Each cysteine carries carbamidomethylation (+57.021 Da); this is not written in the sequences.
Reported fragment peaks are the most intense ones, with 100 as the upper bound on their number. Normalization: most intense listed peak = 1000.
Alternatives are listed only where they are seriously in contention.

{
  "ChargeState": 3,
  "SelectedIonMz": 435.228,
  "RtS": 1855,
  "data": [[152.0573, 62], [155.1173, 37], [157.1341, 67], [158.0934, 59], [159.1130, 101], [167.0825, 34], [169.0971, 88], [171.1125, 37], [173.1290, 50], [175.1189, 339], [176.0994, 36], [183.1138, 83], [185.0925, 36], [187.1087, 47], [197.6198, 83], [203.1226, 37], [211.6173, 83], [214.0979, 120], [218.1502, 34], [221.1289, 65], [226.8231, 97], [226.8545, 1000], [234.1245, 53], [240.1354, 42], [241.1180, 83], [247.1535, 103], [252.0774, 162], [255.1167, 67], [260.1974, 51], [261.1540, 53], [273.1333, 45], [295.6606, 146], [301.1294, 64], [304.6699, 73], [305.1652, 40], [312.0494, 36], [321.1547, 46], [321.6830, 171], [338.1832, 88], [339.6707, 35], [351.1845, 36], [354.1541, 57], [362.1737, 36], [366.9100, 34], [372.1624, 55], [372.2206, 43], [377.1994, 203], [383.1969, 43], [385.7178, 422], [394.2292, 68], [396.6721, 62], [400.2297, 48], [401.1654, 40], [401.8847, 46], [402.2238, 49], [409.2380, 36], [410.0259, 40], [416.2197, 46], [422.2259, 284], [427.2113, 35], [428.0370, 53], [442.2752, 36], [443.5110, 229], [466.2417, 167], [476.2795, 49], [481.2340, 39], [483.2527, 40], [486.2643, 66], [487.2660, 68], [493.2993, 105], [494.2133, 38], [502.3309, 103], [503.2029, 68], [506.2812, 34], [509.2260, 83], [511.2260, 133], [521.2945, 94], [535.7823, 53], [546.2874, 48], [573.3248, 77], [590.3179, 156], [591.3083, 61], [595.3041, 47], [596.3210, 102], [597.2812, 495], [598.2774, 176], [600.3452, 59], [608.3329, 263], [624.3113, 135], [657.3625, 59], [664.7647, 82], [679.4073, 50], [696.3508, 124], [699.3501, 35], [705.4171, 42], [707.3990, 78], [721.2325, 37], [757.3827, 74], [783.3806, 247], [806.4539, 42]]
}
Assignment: RHGAVSVMQYR
Certainty: secure
Modified residues: none
Elemental formula: C55H90N20O15S
Monoisotopic mass: 1302.6615 Da
Intensity explained: 33%
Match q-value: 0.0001
Precursor neutral mass: 1302.662 Da
Ions assigned:
ion	m/z
y1	175.1189
y2	338.1832
y3	466.2417
y4	597.2812
y5	696.3508
y6	783.3806
y10^3	383.1969
b3	351.1845
b3^2	176.0994
b4	422.2259
b4^2	211.6173
b5	521.2945
b5^2	261.1540
b6	608.3329
b6^2	304.6699
b7	707.3990
y1-NH3	158.0934
y2-NH3	321.1547
b6-H2O	590.3179
b6-NH3	591.3083
b6-H2O^2	295.6606
a4	394.2292
a5	493.2993

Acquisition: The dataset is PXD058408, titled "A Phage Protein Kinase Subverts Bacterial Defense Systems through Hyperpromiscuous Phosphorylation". The sample originates from Escherichia coli. Peptides were generated by digestion with trypsin. Peptides were fragmented with HCD.